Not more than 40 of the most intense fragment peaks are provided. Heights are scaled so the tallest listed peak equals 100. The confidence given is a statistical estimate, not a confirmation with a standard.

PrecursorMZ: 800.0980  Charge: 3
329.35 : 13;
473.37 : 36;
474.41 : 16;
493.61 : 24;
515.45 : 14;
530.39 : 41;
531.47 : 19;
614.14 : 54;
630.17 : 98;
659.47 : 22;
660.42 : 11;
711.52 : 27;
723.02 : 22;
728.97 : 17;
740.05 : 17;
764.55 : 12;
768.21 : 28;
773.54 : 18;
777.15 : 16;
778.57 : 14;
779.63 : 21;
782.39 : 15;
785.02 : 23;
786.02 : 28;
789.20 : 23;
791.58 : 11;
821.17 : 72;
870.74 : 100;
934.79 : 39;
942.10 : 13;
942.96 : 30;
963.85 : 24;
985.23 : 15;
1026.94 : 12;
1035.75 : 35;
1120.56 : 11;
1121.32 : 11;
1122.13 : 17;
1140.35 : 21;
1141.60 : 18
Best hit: (+229.16)-VWPNVEADGSEPTK(+229.16)TPGR (0.90)
Monoisotopic mass: 2397.2694 Da
Precursor error: +1.1 ppm
Explained intensity: 25%
Bonds covered: 5 of 17
Organism: Homo sapiens
Order not shown by the fragments: V1-W2, P3-E6, A7-D8, G9-E11, P12-K14, T15-R18
Explained peaks: 493.61 (y7^2); 630.17 (y10^2 +GSE); 723.02 (y12^2 +AD); 942.96 (y16^2); 515.45 (b2 +(+229.16)-VW); 985.23 (b14^2); 778.57 (y13-H2O^2); 329.35 (b1 or y3); 1035.75 (y17^2 or b15^2)

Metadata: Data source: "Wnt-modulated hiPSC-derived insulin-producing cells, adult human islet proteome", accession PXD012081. The origin of the sample is Homo sapiens. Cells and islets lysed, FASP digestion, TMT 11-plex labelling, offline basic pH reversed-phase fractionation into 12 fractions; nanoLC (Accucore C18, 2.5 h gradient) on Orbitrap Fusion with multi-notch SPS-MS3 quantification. Experimental condition: run type: fraction series; material: hiPSC-derived pancreatic endocrine cells and adult pancreatic islets (mixed in TMT pool); extract: basic pH reversed-phase peptide fraction. Enzyme used for proteolysis: trypsin. The measurements used Orbitrap Fusion as the mass spectrometer and CID for fragmentation. Low-resolution MS/MS; allow 0.5 m/z on fragment masses.